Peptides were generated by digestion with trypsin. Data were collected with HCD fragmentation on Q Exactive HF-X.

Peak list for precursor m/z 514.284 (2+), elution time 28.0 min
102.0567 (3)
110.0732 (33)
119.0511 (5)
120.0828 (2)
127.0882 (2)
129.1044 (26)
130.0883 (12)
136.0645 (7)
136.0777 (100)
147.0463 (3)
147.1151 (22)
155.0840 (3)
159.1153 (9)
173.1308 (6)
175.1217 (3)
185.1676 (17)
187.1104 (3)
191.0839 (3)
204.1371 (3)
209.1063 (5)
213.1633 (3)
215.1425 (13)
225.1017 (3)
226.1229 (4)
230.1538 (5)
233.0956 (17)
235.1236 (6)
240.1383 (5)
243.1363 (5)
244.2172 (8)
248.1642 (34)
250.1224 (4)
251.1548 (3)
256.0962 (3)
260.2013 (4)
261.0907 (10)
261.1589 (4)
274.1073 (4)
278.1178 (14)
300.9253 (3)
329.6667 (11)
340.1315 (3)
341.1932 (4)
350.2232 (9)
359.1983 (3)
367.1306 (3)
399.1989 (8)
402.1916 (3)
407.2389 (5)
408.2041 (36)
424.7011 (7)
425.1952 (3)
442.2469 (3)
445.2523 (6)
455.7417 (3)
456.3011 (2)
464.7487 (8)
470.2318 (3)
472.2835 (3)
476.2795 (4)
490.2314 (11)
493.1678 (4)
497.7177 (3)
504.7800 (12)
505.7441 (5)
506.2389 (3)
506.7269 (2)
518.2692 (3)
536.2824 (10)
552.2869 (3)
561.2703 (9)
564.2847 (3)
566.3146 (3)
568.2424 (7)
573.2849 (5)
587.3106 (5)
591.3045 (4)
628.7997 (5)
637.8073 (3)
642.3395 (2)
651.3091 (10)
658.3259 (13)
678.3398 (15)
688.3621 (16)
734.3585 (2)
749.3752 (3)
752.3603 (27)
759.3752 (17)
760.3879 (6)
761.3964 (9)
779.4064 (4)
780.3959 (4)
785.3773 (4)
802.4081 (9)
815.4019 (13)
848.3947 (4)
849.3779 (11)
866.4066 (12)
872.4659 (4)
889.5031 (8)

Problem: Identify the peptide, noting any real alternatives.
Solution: VLHSDVETK
Confidence: firm, 99%
Other contenders: none found

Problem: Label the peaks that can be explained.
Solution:
immonium E	102.0567
immonium H	110.0732
y1-H2O	129.1044
y1-NH3	130.0883
y1	147.1151
a2	185.1676
b2	213.1633
y2-H2O	230.1538
y2	248.1642
HSD internal	340.1315
b3	350.2232
y3-H2O	359.1983
y7-H2O^2	399.1989
y7^2	408.2041
y8-H2O^2	455.7417
y8^2	464.7487
y4	476.2795
b5	552.2869
y5	591.3045
y6	678.3398
b7	780.3959
y7	815.4019